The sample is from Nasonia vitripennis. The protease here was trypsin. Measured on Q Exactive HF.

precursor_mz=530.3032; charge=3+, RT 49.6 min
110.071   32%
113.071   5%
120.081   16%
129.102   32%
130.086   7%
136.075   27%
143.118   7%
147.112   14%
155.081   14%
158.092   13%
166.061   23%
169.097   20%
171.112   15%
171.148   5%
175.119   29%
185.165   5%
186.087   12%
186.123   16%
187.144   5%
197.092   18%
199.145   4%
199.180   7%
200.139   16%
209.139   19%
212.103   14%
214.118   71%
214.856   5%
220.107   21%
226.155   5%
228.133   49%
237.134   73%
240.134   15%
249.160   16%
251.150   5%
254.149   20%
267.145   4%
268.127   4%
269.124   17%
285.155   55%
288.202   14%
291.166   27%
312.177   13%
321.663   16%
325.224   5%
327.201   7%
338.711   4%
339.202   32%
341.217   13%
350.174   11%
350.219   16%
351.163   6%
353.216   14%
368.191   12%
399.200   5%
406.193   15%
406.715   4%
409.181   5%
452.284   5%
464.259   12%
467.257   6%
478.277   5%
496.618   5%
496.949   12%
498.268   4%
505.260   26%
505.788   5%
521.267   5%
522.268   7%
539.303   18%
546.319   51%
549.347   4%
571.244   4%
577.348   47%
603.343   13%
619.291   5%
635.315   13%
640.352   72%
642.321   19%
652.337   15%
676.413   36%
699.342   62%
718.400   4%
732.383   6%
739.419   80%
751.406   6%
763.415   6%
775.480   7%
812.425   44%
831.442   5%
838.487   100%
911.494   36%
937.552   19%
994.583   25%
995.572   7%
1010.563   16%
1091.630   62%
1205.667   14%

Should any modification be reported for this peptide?
None to report.

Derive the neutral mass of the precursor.
The neutral mass is 1587.888 Da, from (m/z − 1.00728) × 3.

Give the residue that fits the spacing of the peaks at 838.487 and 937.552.
The spacing comes out at 99.065. That corresponds to valine (V), residue mass 99.068.

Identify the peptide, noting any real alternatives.
VNAVNPGVVVTNLHR (99%)

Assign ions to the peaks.
- 110.071: imm(H)
- 143.118: int(AV-CO)
- 155.081: int(PG)
- 158.092: y1-NH3
- 171.112: int(AV)
- 171.148: int(VV-CO)
- 175.119: y1
- 186.087: int(NA)
- 186.123: a2
- 197.092: b2-NH3
- 199.145: int(VV)
- 200.139: int(NL-CO)
- 212.103: int(NP)
- 214.118: b2
- 228.133: int(NL)
- 251.150: int(LH)
- 254.149: int(PGV)
- 267.145: b3-H2O
- 268.127: b3-NH3
- 269.124: int(NPG)
- 285.155: b3
- 312.177: y2
- 353.216: int(PGVV)
- 368.191: int(VNPG)
- 399.200: int(NAVN)
- 452.284: int(PGVVV)
- 498.268: b5
- 539.303: y4
- 546.319: y10^2
- 603.343: y11^2
- 635.315: b7-NH3
- 640.352: y5
- 652.337: b7
- 739.419: y6
- 751.406: b8
- 838.487: y7
- 937.552: y8
- 994.583: y9
- 1091.630: y10
- 1205.667: y11

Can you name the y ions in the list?
y1, y2, y4, y5, y6, y7, y8, y9, y10 and y11.

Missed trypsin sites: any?
Missed cleavages: none.

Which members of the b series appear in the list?
b2, b3, b5, b7 and b8.